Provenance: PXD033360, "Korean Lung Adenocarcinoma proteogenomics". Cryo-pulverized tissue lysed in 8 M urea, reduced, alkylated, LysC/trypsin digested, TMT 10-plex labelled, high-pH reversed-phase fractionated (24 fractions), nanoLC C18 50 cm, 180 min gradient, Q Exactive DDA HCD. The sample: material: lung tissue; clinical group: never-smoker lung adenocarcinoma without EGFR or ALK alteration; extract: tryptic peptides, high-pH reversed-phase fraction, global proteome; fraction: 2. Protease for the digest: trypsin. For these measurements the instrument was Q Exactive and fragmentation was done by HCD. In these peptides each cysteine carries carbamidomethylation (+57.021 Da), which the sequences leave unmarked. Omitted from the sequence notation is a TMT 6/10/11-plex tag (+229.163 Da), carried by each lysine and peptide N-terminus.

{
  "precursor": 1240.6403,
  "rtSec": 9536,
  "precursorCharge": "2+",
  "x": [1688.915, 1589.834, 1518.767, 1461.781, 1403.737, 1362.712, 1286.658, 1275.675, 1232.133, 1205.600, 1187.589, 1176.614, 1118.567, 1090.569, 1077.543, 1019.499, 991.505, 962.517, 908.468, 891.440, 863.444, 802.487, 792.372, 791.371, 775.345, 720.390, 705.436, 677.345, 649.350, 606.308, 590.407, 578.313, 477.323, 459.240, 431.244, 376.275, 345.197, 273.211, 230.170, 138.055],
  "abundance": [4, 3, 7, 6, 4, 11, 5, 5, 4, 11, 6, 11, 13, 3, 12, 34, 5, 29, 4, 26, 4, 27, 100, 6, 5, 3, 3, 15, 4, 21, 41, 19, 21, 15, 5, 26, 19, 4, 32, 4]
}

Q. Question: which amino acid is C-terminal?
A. Lysine, i.e. K.

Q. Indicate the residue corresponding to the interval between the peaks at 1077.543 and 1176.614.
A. With a residue mass of 99.068, valine (V) matches the gap of 99.071.

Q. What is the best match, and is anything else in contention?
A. DNFADVQVSVVDCPDLTK, 99%

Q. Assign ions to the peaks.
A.
- 792.372: b5
- 590.407: y3
- 1019.499: b7
- 230.170: intact tag
- 962.517: y6
- 802.487: y5
- 376.275: y1
- 891.440: b6
- 477.323: y2
- 606.308: b3
- 578.313: a3
- 345.197: b1
- 677.345: b4
- 459.240: b2
- 1118.567: b8
- 1077.543: y7
- 1362.712: y10
- 1176.614: y8
- 1205.600: b9
- 1518.767: b12
- 1187.589: b9-H2O
- 1461.781: y11
- 991.505: a7
- 431.244: a2
- 1275.675: y9
- 775.345: b5-NH3
- 1286.658: b10-H2O
- 1403.737: b11
- 649.350: a4
- 863.444: a6
- 1232.133: prec-NH3(2+)
- 1688.915: y13
- 705.436: y4
- 1589.834: y12
- 1090.569: a8

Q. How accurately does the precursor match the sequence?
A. The expected m/z is 1240.6408, making the error -0.4 ppm.